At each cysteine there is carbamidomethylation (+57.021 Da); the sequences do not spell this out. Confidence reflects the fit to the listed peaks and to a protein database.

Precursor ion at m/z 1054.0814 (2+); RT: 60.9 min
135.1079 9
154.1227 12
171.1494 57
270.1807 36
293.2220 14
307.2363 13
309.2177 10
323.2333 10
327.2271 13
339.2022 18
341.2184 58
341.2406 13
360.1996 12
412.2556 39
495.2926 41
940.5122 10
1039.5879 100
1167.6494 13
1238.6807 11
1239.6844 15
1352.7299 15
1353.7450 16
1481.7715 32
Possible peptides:
1. (carb)-IIAATIENAQPILQIDNAR (confidence 90%)
Modified residues: carbamylation on the N-terminus
Calculated mass: 2106.1433 Da
Precursor error: +2.3 ppm
Explained intensity: 73%
Backbone bonds with an ion: 9 of 18
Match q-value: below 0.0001
Protein: Keratin, type I cytoskeletal 16 (KRT16, P08779)
Location: 178-196
Measured neutral mass: 2106.148 Da
Order not fixed by the main ion series: I1-I2, T5-I6, P11-D16, N17-R19
Peak annotations:
mz,ion
270.1807,b2
339.2022,QPI internal
341.2184,b3
360.1996,y3
412.2556,b4
495.2926,b5-H2O
940.5122,b9
1039.5879,y9
1167.6494,y10
1238.6807,y11
1239.6844,y11+i
1352.7299,y12
1353.7450,y12+i
1481.7715,y13

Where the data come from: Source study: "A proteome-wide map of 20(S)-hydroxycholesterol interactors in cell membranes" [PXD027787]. Taxon: Mus musculus. Enzymatic digestion was performed using trypsin. Dissociation method: HCD.